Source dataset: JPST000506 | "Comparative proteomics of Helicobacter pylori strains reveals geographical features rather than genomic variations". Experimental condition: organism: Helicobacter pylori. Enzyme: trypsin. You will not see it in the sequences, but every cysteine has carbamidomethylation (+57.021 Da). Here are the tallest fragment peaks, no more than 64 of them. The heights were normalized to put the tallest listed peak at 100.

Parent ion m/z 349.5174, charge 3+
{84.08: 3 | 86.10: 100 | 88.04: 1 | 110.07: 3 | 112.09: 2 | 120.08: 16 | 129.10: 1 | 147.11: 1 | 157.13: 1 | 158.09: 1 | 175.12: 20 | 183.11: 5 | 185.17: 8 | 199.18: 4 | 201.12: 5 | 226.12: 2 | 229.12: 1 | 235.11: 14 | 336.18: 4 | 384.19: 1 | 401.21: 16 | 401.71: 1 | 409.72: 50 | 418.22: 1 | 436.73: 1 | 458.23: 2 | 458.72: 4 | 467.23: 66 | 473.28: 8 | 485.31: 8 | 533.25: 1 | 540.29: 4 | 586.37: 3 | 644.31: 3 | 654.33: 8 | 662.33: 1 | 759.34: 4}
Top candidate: IDFNRPER
Assignment confidence: 99%
Error: -0.1 ppm; Intensity explained: 81%; Backbone bonds with an ion: 5 of 7; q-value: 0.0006; Precursor neutral mass: 1045.530 Da; Stretches of unproven order: N4-R5, P6-E7
Ions assigned:
| m/z | ion |
|---|---|
| 175.12 | y1 |
| 401.21 | y3 |
| 336.18 | y5^2 |
| 409.72 | y6^2 |
| 467.23 | y7^2 |
| 229.12 | b2 |
| 158.09 | y1-NH3 |
| 384.19 | y3-NH3 |
| 540.29 | y4-NH3 |
| 654.33 | y5-NH3 |
| 458.23 | y7-H2O^2 |
| 458.72 | y7-NH3^2 |
| 201.12 | a2 |
| 418.22 | internal-FNR |
| 533.25 | internal-DFNR |
| 86.10 | imm L/I |
| 88.04 | imm D |
| 112.09 | imm R-NH3 |
| 120.08 | imm F |